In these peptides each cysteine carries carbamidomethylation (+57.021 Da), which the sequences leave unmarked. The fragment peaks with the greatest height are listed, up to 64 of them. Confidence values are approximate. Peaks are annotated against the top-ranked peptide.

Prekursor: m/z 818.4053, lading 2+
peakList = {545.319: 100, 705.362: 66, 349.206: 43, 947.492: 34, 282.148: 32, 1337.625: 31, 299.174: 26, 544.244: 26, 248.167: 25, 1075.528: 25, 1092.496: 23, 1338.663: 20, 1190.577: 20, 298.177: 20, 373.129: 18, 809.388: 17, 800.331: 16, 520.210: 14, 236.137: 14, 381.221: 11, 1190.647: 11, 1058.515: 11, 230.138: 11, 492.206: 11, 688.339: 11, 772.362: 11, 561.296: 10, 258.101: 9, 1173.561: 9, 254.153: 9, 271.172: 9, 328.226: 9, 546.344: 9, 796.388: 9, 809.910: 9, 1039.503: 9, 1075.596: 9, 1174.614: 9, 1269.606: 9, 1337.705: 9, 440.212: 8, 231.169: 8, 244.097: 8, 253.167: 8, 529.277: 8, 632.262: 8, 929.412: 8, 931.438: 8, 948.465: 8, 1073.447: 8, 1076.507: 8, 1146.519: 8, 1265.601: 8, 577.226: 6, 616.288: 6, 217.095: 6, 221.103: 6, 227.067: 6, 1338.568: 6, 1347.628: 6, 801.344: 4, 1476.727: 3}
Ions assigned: y3 +TTK at 349.206, y5 +PV at 545.319, y6 +C at 705.362, y8 +EI at 947.492, y9 +Q at 1075.528, y10 +D at 1190.577, y11 +F at 1337.625, b3 +QGI at 299.174, b8 at 931.438, y6-NH3 at 688.339, y9-NH3 at 1058.515, y9-H2O++ at 529.277, y10-NH3 at 1173.561, b3-NH3 at 282.148, b5-NH3 at 544.244, b7-NH3 at 801.344, b9-H2O at 1073.447, b11-H2O at 1269.606, a3 at 271.172, p-H2O++ at 809.388
Sequence: QGIFDQEICPVTTK
Match probability: 99%
Molecular formula: C71H114N18O24S
Precursor error: -0.8 ppm
Intensity explained: 54%
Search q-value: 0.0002

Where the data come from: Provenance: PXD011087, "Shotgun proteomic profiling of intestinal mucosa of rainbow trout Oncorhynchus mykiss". Sampled organism(s): Oncorhynchus mykiss. Protease for the digest: trypsin. The measurements were made on TripleTOF 5600.